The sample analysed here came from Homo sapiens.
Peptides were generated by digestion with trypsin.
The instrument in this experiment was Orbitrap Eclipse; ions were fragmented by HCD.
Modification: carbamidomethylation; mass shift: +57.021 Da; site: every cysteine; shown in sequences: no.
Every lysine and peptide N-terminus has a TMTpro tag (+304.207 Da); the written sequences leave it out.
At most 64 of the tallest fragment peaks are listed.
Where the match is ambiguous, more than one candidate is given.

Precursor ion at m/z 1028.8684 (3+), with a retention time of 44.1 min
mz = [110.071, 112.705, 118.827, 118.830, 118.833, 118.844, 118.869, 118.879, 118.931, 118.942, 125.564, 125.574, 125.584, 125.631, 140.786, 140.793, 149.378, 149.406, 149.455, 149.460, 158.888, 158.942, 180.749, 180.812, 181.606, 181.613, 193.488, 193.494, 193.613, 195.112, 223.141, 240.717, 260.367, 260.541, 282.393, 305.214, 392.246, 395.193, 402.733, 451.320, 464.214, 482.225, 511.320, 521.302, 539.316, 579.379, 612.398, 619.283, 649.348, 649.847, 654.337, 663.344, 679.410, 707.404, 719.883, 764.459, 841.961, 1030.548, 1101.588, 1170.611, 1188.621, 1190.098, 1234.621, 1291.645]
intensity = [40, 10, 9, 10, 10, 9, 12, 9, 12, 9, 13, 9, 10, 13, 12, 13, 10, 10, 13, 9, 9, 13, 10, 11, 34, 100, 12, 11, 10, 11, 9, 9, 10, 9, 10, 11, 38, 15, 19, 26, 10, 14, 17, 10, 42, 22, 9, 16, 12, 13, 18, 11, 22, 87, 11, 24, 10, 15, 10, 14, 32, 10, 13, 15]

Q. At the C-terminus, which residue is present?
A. It is lysine (K).

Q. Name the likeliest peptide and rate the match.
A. SFPAPPEASHLLGGQGPEEDGGAGAK
Certainty: 99%
Next best: none close

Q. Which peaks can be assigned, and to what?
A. 451.320 y1; 579.379 y3; 764.459 y6; 1234.621 y10; 1291.645 y11; 392.246 b1; 539.316 b2; 707.404 b4; 1030.548 b7; 1101.588 b8; 1188.621 b9; 663.344 b10^2; 719.883 b11^2; 521.302 b2-H2O; 1170.611 b9-H2O; 654.337 b10-H2O^2; 511.320 a2; 679.410 a4; 195.112 internal PP; 395.193 internal APPE; 482.225 internal PPEAS; 619.283 internal PPEASH; 110.071 Imm-H; 305.214 intact tag

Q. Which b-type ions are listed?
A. b1, b2, b4, b7, b8, b9, b10 and b11.